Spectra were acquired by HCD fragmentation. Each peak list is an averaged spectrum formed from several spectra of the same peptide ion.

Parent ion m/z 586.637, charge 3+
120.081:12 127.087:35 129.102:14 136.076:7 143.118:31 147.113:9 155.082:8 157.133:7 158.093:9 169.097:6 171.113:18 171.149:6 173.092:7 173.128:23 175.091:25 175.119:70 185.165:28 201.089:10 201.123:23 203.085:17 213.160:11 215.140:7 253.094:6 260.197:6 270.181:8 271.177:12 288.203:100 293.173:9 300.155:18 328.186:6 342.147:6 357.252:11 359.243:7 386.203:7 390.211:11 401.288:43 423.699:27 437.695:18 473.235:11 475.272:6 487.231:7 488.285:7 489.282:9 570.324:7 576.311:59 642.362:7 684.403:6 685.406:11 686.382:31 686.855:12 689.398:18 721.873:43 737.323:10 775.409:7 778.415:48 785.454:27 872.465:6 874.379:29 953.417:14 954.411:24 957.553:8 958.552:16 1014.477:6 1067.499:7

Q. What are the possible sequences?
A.
1. AMLAAEQHVVTPALER with a sodium ion in place of a proton (+21.982 Da); the site is not settled: 98%

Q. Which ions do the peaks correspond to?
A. y1 175.119 | y4 488.285 | y5²⁺ 293.173 | y6 686.382 | y7 785.454 | y13²⁺ 721.873 | y14²⁺ 778.415 | b2 203.085 | b7 737.323 | b8 874.379 | b8²⁺ 437.695 | b9²⁺ 487.231 | y1-NH3 158.093 | a2 175.091